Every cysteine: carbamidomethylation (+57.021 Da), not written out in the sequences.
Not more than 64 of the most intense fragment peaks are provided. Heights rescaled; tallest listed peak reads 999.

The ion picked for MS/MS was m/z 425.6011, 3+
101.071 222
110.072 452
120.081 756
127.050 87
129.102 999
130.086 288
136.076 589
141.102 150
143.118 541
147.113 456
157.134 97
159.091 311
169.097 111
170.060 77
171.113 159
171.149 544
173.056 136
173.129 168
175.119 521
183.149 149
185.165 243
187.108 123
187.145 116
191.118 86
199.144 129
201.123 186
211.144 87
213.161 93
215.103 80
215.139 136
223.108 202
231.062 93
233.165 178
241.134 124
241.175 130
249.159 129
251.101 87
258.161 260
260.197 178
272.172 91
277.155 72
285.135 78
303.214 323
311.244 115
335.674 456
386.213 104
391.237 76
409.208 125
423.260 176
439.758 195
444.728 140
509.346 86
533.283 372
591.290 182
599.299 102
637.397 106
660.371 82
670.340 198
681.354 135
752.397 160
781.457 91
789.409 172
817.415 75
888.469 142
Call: GLKPIQTIYLK selected as M+1 (80%)
Fragment assignments: 147.113 = y1 +K, 260.197 = y2 +L, 423.260 = y3 +Y, 171.113 = b2 +GL, 509.346 = b5 +KPI, 637.397 = b6 +Q, 129.102 = y1-H2O, 130.086 = y1-NH3, 141.102 = b3-H2O(2+), 143.118 = a2, 101.071 = immonium Q, 136.076 = immonium Y

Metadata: Organism: Mus musculus. Sample conditions: genotype: wild type. Enzymatic digestion was performed using trypsin. Fragmentation mode: HCD.